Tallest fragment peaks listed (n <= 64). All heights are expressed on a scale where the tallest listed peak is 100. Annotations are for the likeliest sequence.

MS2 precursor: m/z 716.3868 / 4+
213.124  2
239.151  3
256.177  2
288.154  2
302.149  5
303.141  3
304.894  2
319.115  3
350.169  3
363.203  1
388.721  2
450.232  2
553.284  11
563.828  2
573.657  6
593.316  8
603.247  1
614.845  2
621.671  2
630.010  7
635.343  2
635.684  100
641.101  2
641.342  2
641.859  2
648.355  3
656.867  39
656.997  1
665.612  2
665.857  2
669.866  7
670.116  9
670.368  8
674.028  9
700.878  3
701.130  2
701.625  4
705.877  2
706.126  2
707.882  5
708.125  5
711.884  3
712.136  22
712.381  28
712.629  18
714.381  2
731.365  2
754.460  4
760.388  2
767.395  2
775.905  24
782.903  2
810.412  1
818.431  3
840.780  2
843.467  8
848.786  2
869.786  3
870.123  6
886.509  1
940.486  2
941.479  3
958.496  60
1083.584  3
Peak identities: 302.149 y2, 731.365 y5, 656.867 y10^2, 714.381 y11^2, 782.903 y12^2, 818.431 y13^2, 635.684 y15^3, 674.028 y16^3, 760.388 y19^3, 840.780 y21^3, 869.786 y22^3, 256.177 b2, 843.467 b8, 958.496 b9, 775.905 b14^2, 621.671 b17^3, 648.355 y10-17^2, 239.151 b2-17, 940.486 b9-18, 941.479 b9-17, 641.342 b12-17^2, 767.395 b14-17^2, 810.412 b15-18^2, 711.884 p-18^4, 712.136 p-17^4, 712.381 p-17^4 isotope, 712.629 p-17^4 2nd isotope, 870.123 y22^3 isotope
Putative IDs: {"VRSLKGSDDIRAHDSPKIRSWRPW": 0.99}
Molecular formula: C126H200N42O35
Theoretical neutral mass: 2861.5161 Da
Precursor mass error: +0.7 ppm
Matched intensity: 75%
Cleavages seen: 12 of 23
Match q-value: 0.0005
Protein: Myofilin (HERILL_LOCUS15006, A0A7R8V4S6)
Location: 26-49
Precursor neutral mass: 2861.518 Da
Order not shown by the fragments: V1-R2, L4-K5, G6-D8, I10-R11, S15-K17, I18-R19, S20-R22, P23-W24

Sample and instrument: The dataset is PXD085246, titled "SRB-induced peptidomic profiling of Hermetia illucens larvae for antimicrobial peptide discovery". Sample: Hermetia illucens. Conditions of this sample: material: whole larvae; time: fifth-instar larvae, 24 h after challenge; treatment: untreated control; extract: 8 M urea lysate, ultrafiltration filtrate (peptides). The peptides were measured without protease digestion. Fragmentation: HCD; instrument: Q Exactive HF-X.